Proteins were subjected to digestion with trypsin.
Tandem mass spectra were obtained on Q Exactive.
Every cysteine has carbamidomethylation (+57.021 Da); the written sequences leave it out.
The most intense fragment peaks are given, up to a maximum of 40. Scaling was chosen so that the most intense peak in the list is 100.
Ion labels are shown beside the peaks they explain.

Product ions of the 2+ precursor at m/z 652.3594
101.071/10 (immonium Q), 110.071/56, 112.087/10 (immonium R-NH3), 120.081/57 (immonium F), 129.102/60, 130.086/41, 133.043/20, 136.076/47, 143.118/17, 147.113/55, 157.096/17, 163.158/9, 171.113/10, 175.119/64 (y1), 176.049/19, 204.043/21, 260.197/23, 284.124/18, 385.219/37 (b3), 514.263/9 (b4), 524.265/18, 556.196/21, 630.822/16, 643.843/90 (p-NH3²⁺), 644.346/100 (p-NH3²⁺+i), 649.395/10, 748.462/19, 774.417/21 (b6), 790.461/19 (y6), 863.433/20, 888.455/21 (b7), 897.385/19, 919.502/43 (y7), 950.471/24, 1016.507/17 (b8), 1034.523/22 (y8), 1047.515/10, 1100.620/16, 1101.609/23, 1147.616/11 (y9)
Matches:
  RLDEFLNQLR [confident]
Share of listed intensity explained: 47%
Bond coverage: 8 of 9
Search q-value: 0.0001
Observed mass: 1302.704 Da
Residues whose order the peaks leave open: F5-L6